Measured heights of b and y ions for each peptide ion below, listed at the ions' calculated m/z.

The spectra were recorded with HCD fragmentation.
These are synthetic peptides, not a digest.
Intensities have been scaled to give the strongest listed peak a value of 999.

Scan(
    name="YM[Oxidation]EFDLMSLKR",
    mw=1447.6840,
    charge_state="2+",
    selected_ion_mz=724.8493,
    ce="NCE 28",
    Mz=[1285.628, 1138.593, 1009.550, 862.482, 815.328, 747.455, 702.244, 643.318, 634.370, 587.217, 569.800, 503.330, 440.149, 416.298, 311.106, 303.214, 175.119],
    int=[31, 999, 510, 424, 29, 374, 118, 381, 311, 78, 121, 258, 245, 28, 462, 95, 243],
    ann=["y10+", "y9+", "y8+", "y7+", "b6+", "y6+", "b5+", "y10++", "y5+", "b4+", "y9++", "y4+", "b3+", "y3+", "b2+", "y2+", "y1+"]
)

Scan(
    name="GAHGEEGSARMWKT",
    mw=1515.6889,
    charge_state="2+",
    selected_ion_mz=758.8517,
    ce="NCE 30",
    Mz=[1269.543, 1251.579, 1194.557, 1083.464, 1065.515, 952.423, 936.472, 879.451, 792.419, 730.341, 725.285, 721.381, 699.323, 694.822, 635.275, 626.293, 581.231, 542.235, 476.715, 452.189, 434.240, 323.146, 266.125, 248.160],
    int=[90, 646, 125, 43, 215, 41, 218, 50, 38, 70, 23, 43, 688, 999, 363, 70, 113, 45, 31, 178, 26, 171, 522, 138],
    ann=["b12+", "y11+", "y10+", "b11+", "y9+", "b10+", "y8+", "y7+", "y6+", "y13++", "b8+", "y5+", "b13++", "y12++", "b12++", "y11++", "b6+", "b11++", "b10++", "b5+", "y3+", "b4+", "b3+", "y2+"]
)

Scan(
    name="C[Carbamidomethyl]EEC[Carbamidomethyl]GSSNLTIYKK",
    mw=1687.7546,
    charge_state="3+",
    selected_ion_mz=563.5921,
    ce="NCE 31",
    Mz=[1110.615, 966.562, 924.282, 879.530, 810.239, 765.487, 764.869, 700.348, 652.403, 635.827, 579.154, 555.811, 551.355, 527.301, 483.785, 440.269, 438.271, 419.123, 383.247, 326.705, 290.081, 275.208, 147.113],
    int=[88, 114, 136, 176, 42, 226, 111, 409, 999, 369, 95, 291, 407, 80, 116, 55, 462, 221, 54, 75, 514, 243, 299],
    ann=["y10+", "y8+", "b8+", "y7+", "b7+", "y6+", "y13++", "y12++", "y5+", "y11++", "b4+", "y10++", "y4+", "y9++", "y8++", "y7++", "y3+", "b3+", "y6++", "y5++", "b2+", "y2+", "y1+"]
)

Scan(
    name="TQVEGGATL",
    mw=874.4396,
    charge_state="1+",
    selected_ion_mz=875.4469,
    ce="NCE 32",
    Mz=[744.352, 646.341, 643.305, 572.267, 547.272, 515.246, 458.225, 418.230, 361.208, 329.182, 304.187, 233.150, 230.114, 132.102],
    int=[42, 54, 100, 62, 69, 87, 128, 36, 5, 369, 9, 112, 999, 3],
    ann=["b8+", "y7+", "b7+", "b6+", "y6+", "b5+", "b4+", "y5+", "y4+", "b3+", "y3+", "y2+", "b2+", "y1+"]
)

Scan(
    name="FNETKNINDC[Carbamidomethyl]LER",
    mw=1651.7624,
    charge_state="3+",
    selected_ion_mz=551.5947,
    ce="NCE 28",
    Mz=[1262.616, 1161.568, 1033.473, 961.474, 919.430, 847.431, 806.346, 753.354, 734.347, 696.333, 692.303, 631.812, 620.304, 581.288, 577.276, 538.754, 492.209, 460.219, 417.246, 403.677, 391.161, 346.655, 304.162, 289.142, 262.119, 175.119],
    int=[11, 29, 274, 10, 142, 55, 491, 999, 116, 779, 565, 609, 28, 249, 429, 26, 31, 25, 265, 42, 75, 35, 209, 38, 462, 154],
    ann=["y10+", "y9+", "y8+", "b8+", "y7+", "b7+", "y6+", "y12++", "b6+", "y11++", "y5+", "y10++", "b5+", "y9++", "y4+", "b9++", "b4+", "y7++", "y3+", "y6++", "b3+", "y5++", "y2+", "y4++", "b2+", "y1+"]
)

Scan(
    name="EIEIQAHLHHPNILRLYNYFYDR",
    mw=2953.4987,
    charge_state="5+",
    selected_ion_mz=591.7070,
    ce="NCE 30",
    Mz=[1011.011, 942.493, 942.481, 873.952, 825.425, 824.089, 781.403, 768.404, 757.724, 712.038, 711.862, 693.381, 684.356, 674.343, 628.657, 600.278, 582.970, 453.209, 290.146, 243.134, 175.119],
    int=[158, 210, 210, 999, 204, 66, 360, 246, 303, 52, 48, 70, 74, 786, 48, 127, 440, 171, 35, 49, 217],
    ann=["y15++", "y22+++", "y14++", "y13++", "y12++", "y19+++", "y18+++", "y11++", "y17+++", "y16+++", "y10++", "b17+++", "b6+", "y15+++", "y14+++", "y4+", "y13+++", "y3+", "y2+", "b2+", "y1+"]
)

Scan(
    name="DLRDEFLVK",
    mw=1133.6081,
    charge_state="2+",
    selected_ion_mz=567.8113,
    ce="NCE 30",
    Mz=[988.510, 889.441, 776.357, 750.403, 635.376, 629.289, 510.298, 506.334, 500.246, 445.224, 388.682, 385.219, 359.265, 246.181, 229.118, 147.113],
    int=[303, 542, 267, 23, 31, 67, 999, 38, 36, 13, 43, 11, 27, 214, 9, 387],
    ann=["b8+", "b7+", "b6+", "y6+", "y5+", "b5+", "y8++", "y4+", "b4+", "b7++", "b6++", "b3+", "y3+", "y2+", "b2+", "y1+"]
)

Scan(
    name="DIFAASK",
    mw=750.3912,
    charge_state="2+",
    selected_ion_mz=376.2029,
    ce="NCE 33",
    Mz=[523.287, 376.219, 305.182, 262.147, 234.145, 229.118, 147.113],
    int=[999, 617, 498, 49, 592, 197, 561],
    ann=["y5+", "y4+", "y3+", "y5++", "y2+", "b2+", "y1+"]
)

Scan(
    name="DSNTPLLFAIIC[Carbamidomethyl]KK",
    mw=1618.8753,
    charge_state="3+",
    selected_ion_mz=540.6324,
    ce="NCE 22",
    Mz=[1202.733, 992.596, 879.512, 752.931, 741.378, 732.444, 709.415, 661.407, 652.394, 628.294, 601.870, 553.344, 548.323, 496.802, 440.260, 435.238, 418.157, 366.725, 331.207, 317.109, 275.208, 274.665, 203.066, 147.113],
    int=[9, 7, 24, 48, 6, 27, 982, 24, 532, 5, 999, 21, 31, 17, 24, 14, 136, 15, 10, 35, 3, 4, 323, 9],
    ann=["y10+", "y8+", "y7+", "y13++", "b7+", "y6+", "y12++", "y5+", "y11++", "b6+", "y10++", "y9++", "y4+", "y8++", "y7++", "y3+", "b4+", "y6++", "y5++", "b3+", "y2+", "y4++", "b2+", "y1+"]
)

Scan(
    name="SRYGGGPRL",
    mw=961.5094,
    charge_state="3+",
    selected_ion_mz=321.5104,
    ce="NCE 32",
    Mz=[719.383, 578.268, 556.320, 521.247, 499.299, 464.225, 442.277, 438.246, 407.204, 385.256, 288.203, 244.140, 221.642, 193.132, 132.102],
    int=[38, 76, 234, 205, 438, 175, 460, 66, 124, 999, 348, 619, 96, 482, 71],
    ann=["y7+", "b6+", "y6+", "b5+", "y5+", "b4+", "y4+", "y8++", "b3+", "y3+", "y2+", "b2+", "y4++", "y3++", "y1+"]
)

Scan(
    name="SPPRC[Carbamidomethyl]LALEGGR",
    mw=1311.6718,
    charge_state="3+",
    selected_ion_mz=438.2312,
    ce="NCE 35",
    Mz=[875.440, 782.398, 613.327, 602.326, 564.801, 531.289, 516.274, 438.246, 418.204, 391.703, 356.184, 289.162, 232.140, 185.092, 175.119],
    int=[34, 85, 59, 94, 999, 192, 51, 311, 228, 29, 43, 176, 23, 104, 239],
    ann=["y8+", "b7+", "y11++", "y6+", "y10++", "y5+", "y9++", "b4+", "y4+", "b7++", "b6++", "y3+", "y2+", "b2+", "y1+"]
)

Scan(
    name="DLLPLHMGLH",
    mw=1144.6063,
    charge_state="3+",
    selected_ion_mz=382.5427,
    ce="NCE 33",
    Mz=[804.419, 707.366, 594.282, 457.223, 402.713, 354.187, 326.182, 297.644, 269.161, 229.118, 229.115, 156.077],
    int=[43, 78, 219, 223, 220, 68, 167, 264, 70, 120, 120, 999],
    ann=["y7+", "y6+", "y5+", "y4+", "y7++", "y6++", "y3+", "y5++", "y2+", "b2+", "y4++", "y1+"]
)

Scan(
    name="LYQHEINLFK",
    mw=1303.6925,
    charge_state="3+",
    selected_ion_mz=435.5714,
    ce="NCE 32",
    Mz=[1028.552, 1011.526, 900.494, 898.442, 784.399, 763.435, 671.315, 634.392, 596.311, 579.801, 542.272, 521.308, 514.780, 506.267, 450.751, 449.725, 407.265, 405.213, 336.161, 294.181, 277.155, 271.640, 261.158, 147.113],
    int=[23, 45, 641, 281, 24, 519, 182, 339, 350, 43, 39, 320, 40, 844, 999, 39, 176, 21, 23, 726, 97, 25, 954, 739],
    ann=["y8+", "b8+", "y7+", "b7+", "b6+", "y6+", "b5+", "y5+", "y9++", "b9++", "b4+", "y4+", "y8++", "b8++", "y7++", "b7++", "y3+", "b3+", "b5++", "y2+", "b2+", "b4++", "y4++", "y1+"]
)